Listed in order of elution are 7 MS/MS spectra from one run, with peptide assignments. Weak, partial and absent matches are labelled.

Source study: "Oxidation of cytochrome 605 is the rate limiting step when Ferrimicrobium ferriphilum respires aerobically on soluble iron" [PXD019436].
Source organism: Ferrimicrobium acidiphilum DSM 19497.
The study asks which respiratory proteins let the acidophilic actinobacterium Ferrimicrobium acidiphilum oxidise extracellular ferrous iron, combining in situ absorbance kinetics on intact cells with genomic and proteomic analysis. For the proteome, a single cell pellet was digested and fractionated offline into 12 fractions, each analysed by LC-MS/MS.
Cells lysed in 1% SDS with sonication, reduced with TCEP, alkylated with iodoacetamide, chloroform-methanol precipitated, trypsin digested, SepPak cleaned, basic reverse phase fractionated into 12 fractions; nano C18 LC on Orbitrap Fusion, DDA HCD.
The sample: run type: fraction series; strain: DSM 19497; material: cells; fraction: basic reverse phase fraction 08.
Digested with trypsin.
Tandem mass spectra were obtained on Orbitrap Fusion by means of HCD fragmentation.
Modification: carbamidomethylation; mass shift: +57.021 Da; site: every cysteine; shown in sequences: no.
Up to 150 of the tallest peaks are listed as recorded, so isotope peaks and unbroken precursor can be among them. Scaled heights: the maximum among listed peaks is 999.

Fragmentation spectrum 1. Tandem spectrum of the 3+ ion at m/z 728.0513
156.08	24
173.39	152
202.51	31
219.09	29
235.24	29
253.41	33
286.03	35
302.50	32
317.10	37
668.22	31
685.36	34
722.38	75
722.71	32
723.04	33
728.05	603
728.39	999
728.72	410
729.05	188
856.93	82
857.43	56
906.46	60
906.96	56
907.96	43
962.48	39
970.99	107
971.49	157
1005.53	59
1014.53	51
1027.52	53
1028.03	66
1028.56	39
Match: KIEVTGGEHLHVRPVSEGTH
Posterior probability: 0.90
Calculated monoisotopic mass: 2181.1291 Da
Share of listed intensity explained: 83%
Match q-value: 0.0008
Neutral mass: 2181.132 Da
Peak labels: 156.08 is y1, 722.38 is parent-NH3³⁺, 722.71 is parent-NH3³⁺ isotope, 728.05 is parent³⁺, 728.39 is parent³⁺ isotope, 728.72 is parent³⁺ 2nd isotope, 729.05 is parent³⁺ 3rd isotope, 856.93 is y16²⁺, 857.43 is y16²⁺ isotope, 906.46 is y17²⁺, 906.96 is y17²⁺ isotope, 962.48 is y18-NH3²⁺, 970.99 is y18²⁺, 971.49 is y18²⁺ isotope, 1005.53 is b19-NH3²⁺, 1027.52 is y19²⁺, 1028.03 is y19²⁺ isotope

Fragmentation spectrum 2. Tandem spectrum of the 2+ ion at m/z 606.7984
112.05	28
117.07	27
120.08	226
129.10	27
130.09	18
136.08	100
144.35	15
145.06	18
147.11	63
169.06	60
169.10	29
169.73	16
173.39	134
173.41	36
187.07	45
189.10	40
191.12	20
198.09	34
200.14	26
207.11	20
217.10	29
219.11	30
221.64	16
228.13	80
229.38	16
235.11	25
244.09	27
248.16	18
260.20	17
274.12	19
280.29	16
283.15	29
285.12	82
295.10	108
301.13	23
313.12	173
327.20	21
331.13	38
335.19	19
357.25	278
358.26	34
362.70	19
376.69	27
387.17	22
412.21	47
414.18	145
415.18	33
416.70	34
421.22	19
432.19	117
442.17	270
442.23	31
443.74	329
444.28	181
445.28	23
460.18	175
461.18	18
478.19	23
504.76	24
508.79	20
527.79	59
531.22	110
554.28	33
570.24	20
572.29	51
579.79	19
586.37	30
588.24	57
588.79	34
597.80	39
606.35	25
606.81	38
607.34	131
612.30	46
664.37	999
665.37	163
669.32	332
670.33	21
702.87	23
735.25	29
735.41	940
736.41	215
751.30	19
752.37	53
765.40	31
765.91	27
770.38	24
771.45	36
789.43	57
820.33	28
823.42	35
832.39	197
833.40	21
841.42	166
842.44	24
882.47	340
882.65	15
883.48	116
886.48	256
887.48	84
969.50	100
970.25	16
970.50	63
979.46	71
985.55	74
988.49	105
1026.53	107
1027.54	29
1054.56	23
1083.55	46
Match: EGGSFAGYSPLK
Posterior probability: 0.99
Calculated monoisotopic mass: 1211.5823 Da
Share of listed intensity explained: 54%
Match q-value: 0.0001
Neutral mass: 1211.582 Da
Peak labels: 117.07 is internal GS-CO, 120.08 is imm F, 129.10 is y1-H2O, 130.09 is y1-NH3, 136.08 is imm Y, 145.06 is internal GS, 147.11 is y1, 169.06 is b2-H2O, 187.07 is b2, 191.12 is internal FA-CO, 207.11 is internal SF-CO, 217.10 is internal SF-H2O, 219.11 is internal FA, 235.11 is internal SF, 244.09 is b3, 260.20 is y2, 313.12 is b4-H2O, 331.13 is b4, 357.25 is y3, 358.26 is y3 isotope, 444.28 is y4, 445.28 is y4 isotope, 460.18 is b5-H2O, 478.19 is b5, 504.76 is y10-H2O²⁺, 531.22 is b6-H2O, 588.24 is b7-H2O, 597.80 is parent-H2O²⁺, 664.37 is y6, 665.37 is y6 isotope, 735.41 is y7, 736.41 is y7 isotope, 751.30 is b8-H2O, 882.47 is y8, 883.48 is y8 isotope, 969.50 is y9, 1026.53 is y10, 1027.54 is y10 isotope, 1083.55 is y11
Looks chimeric with: LNVDNALQVAR, charge 2, m/z 606.84; its peaks: 228.13 is b2, 327.20 is b3, 442.23 is b4, 586.37 is y5, 771.45 is y7, 886.48 is y8, 985.55 is y9

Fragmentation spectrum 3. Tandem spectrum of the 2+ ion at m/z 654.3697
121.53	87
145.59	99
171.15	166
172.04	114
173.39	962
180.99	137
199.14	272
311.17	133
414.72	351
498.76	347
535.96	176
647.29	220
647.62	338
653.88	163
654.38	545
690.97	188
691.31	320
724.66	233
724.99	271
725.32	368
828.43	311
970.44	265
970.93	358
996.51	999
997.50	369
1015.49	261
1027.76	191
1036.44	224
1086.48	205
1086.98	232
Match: VVLPAPIADQER
Posterior probability: 0.90
Calculated monoisotopic mass: 1306.7245 Da
Share of listed intensity explained: 27%
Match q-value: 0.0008
Neutral mass: 1306.725 Da
Peak labels: 171.15 is a2, 199.14 is b2, 414.72 is y7²⁺, 498.76 is y9²⁺, 828.43 is y7, 996.51 is y9

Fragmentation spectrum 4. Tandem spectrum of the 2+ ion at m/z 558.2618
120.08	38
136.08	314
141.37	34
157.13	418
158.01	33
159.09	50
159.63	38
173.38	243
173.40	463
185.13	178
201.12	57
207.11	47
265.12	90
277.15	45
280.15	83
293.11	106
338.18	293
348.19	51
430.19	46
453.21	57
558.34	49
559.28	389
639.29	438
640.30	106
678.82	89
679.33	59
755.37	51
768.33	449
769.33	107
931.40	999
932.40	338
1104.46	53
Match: ALYEWDYR
Posterior probability: 0.99
Calculated monoisotopic mass: 1114.5084 Da
Share of listed intensity explained: 69%
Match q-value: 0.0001
Neutral mass: 1114.509 Da
Peak labels: 136.08 is imm Y, 157.13 is a2, 159.09 is imm W, 185.13 is b2, 265.12 is internal YE-CO, 293.11 is internal YE, 338.18 is y2, 348.19 is b3, 453.21 is y3, 639.29 is y4, 640.30 is y4 isotope, 768.33 is y5, 769.33 is y5 isotope, 931.40 is y6, 932.40 is y6 isotope

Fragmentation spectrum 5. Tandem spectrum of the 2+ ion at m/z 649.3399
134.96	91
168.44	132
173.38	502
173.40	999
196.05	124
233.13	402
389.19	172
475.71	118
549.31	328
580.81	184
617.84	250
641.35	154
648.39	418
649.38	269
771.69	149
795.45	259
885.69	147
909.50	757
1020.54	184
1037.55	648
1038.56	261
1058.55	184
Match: M(ox)LQNFVNIFR
Posterior probability: 0.90
Calculated monoisotopic mass: 1296.6649 Da
Share of listed intensity explained: 45%
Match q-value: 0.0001
Neutral mass: 1296.665 Da
Peak labels: 233.13 is a2, 389.19 is b3, 549.31 is y4, 795.45 is y6, 909.50 is y7, 1020.54 is y8-NH3, 1037.55 is y8, 1038.56 is y8 isotope

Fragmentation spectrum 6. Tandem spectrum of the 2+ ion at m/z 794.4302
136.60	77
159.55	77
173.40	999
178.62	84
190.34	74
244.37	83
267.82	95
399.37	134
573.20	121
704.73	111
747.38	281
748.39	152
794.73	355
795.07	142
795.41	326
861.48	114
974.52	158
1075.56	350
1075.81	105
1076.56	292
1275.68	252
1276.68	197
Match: AGIASLTNIAAMELGR
Posterior probability: 0.90
Calculated monoisotopic mass: 1586.8450 Da
Share of listed intensity explained: 37%
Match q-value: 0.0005
Neutral mass: 1586.846 Da
Peak labels: 747.38 is y7, 748.39 is y7 isotope, 974.52 is y9, 1075.56 is y10, 1076.56 is y10 isotope, 1275.68 is y12, 1276.68 is y12 isotope

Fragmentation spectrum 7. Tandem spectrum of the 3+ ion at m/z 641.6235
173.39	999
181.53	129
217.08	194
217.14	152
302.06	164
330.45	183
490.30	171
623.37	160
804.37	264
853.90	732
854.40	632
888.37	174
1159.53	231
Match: SEVDWFHIDDEDFLR
Posterior probability: 0.60
Other candidates: something else (0.40)
Neutral mass: 1921.849 Da
Peak labels: 217.08 is b2, 804.37 is y12²⁺, 853.90 is y13²⁺, 854.40 is y13²⁺ isotope, 1159.53 is y9